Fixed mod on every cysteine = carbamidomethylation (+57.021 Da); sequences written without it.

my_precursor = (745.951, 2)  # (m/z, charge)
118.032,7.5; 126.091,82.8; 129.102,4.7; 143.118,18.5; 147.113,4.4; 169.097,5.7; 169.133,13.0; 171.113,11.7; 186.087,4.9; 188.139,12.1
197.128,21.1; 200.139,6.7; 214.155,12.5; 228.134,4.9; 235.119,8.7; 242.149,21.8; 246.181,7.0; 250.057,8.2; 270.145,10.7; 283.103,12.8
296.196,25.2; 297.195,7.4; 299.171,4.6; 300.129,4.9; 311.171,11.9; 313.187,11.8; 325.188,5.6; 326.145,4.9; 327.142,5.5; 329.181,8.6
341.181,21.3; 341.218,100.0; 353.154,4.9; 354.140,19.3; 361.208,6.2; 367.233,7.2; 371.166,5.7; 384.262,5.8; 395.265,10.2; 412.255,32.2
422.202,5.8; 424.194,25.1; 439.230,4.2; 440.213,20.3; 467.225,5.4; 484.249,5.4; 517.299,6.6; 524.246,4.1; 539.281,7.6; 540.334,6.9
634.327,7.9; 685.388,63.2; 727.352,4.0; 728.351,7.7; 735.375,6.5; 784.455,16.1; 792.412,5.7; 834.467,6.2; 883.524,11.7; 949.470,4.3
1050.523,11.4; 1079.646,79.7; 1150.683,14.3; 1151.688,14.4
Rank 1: VAK(ac)APVVVPAGVDVK
Confidence: 0.90
Formula: C69H119N17O19
Monoisotopic mass: 1489.8868 Da
Bond coverage: 10 of 14
Order taken from the database: V1-A2, P5-V6, P9-A10, G11-V12
Peaks accounted for:
ion	m/z
imm. K(ac)-17	126.091
y1-18	129.102
a2	143.118
y1	147.113
AP internal	169.097
PV-28 internal	169.133
b2	171.113
PV internal	197.128
AK(ac)-28 internal	214.155
AGV internal	228.134
AK(ac) internal	242.149
y2	246.181
PVV internal	296.196
AK(ac)A internal	313.187
VPAG internal	325.188
b3	341.218
y3	361.208
APVV internal	367.233
a4	384.262
PVVV internal	395.265
b4	412.255
PAGVD internal	440.213
y5	517.299
PAGVDV internal	539.281
y7	685.388
y8	784.455
y9	883.524
y11	1079.646
y12	1150.683
y12 iso1	1151.688

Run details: Sample conditions: method: data-dependent acquisition. Enzyme used for proteolysis: trypsin. Ion dissociation was performed by HCD.